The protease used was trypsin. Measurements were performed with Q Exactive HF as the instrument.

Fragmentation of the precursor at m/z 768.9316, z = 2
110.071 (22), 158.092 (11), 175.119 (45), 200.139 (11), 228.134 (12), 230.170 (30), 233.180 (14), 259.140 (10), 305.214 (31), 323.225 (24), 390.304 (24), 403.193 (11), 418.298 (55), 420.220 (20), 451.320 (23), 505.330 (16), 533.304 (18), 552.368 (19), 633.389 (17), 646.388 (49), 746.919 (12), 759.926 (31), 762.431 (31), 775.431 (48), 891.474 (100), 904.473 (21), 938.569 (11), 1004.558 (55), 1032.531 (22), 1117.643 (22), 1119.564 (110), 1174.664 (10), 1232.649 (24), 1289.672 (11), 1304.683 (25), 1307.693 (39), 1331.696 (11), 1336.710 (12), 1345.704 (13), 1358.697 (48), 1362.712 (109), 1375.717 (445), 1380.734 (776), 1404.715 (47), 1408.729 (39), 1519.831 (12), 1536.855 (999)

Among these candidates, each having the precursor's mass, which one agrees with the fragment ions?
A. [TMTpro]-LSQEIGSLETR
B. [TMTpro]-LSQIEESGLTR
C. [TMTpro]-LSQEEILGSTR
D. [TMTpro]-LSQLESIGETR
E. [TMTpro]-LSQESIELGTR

C, [TMTpro]-LSQEEILGSTR. b and y ion matches: 9 for A, 9 for B, 16 for C, 7 for D and 9 for E.

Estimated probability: 0.99
Ion assignments: 158.092 is y1-NH3; 175.119 is y1; 259.140 is y2-NH3; 305.214 is intact tag; 390.304 is a1; 403.193 is y4-NH3; 418.298 is b1; 420.220 is y4; 505.330 is b2; 533.304 is y5; 633.389 is b3; 646.388 is y6; 759.926 is precursor-H2O²⁺; 762.431 is b4; 775.431 is y7; 891.474 is b5; 904.473 is y8; 1004.558 is b6; 1032.531 is y9; 1117.643 is b7; 1119.564 is y10; 1174.664 is b8; 1536.855 is precursor